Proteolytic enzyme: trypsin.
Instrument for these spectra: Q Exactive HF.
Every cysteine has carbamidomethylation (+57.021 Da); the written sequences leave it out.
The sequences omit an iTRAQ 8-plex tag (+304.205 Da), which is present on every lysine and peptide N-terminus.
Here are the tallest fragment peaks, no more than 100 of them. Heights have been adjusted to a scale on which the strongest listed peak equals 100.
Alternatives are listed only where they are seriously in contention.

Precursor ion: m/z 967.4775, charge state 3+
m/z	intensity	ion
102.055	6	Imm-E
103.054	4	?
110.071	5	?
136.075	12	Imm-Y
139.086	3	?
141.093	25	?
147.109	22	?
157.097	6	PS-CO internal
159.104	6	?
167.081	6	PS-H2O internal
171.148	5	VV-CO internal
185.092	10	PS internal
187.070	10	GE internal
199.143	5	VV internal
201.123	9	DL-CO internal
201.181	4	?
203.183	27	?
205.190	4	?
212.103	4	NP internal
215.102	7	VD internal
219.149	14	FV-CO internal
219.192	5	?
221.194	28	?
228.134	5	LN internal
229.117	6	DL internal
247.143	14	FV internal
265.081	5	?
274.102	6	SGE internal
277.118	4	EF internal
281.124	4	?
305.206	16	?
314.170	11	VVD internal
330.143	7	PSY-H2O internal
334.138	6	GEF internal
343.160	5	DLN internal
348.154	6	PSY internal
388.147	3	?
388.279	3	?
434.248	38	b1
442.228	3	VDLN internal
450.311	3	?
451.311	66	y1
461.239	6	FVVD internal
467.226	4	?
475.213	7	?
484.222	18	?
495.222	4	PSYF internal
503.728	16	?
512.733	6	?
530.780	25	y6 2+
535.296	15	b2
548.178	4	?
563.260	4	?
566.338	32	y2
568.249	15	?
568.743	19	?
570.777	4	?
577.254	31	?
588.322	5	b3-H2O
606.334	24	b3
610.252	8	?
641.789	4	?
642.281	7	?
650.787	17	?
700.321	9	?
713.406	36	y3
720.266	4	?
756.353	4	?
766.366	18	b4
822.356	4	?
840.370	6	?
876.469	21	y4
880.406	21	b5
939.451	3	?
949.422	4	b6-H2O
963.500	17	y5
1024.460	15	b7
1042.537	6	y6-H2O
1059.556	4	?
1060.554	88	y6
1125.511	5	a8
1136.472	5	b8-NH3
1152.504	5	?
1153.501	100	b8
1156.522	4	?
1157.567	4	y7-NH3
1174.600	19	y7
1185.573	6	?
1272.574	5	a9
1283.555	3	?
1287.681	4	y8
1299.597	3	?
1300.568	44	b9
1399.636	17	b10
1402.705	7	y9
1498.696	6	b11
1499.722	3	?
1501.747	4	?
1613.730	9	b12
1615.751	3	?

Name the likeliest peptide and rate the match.
ETACNSGEFVVDLNPSYFDK
Estimated confidence: 0.99

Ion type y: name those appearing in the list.
y1, y2, y3, y4, y5, y6, y7, y8 and y9.

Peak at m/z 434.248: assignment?
The peak at m/z 434.248 is b1: the first residue (E), charge 1+.